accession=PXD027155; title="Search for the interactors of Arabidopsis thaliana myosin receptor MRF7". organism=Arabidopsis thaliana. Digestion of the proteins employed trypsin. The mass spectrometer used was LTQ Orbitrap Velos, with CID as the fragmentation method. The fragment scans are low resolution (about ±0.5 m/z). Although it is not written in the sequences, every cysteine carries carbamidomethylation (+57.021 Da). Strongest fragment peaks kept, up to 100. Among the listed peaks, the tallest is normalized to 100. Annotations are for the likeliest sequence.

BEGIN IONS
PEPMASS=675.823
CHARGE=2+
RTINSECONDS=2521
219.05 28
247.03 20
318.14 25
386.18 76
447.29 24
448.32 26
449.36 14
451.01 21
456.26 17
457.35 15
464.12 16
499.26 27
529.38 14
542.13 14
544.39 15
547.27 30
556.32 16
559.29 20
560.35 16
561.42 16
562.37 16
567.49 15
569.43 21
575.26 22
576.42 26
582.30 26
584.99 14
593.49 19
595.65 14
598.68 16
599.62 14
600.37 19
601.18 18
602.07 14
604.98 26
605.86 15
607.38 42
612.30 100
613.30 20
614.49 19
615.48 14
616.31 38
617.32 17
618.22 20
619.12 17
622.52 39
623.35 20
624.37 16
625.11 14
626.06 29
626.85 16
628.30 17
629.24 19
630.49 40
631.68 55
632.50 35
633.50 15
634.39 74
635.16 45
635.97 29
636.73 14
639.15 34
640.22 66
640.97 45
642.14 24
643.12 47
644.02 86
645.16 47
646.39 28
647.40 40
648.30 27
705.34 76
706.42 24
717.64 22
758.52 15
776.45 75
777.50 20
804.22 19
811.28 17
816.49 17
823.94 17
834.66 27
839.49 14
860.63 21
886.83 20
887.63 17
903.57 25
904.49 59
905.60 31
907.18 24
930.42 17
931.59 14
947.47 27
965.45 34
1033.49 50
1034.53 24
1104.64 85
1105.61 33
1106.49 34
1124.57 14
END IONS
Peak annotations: b2 = 247.03, b3 = 318.14, b4 = 447.29, y4 = 448.32, a5 = 547.27, b5 = 575.26, b6-H2O = 628.30, y5 = 634.39, y6 = 705.34, y6 isotope = 706.42, y7 = 776.45, y7 isotope = 777.50, y8 = 904.49, y8 isotope = 905.60, y9 = 1033.49, y9 isotope = 1034.53, y10 = 1104.64, y10 isotope = 1105.61
Best hit: M(+15.99)VAEQAAWETAK
Estimated confidence: confident
Modified residues: oxidation on M1
Molecular formula: C58H91N15O20S
Calculated monoisotopic mass: 1349.6286 Da
Intensity explained: 25%
Bonds covered: 7 of 11
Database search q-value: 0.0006
Measured neutral mass: 1349.631 Da
Order taken from the database: M1-V2, E9-K12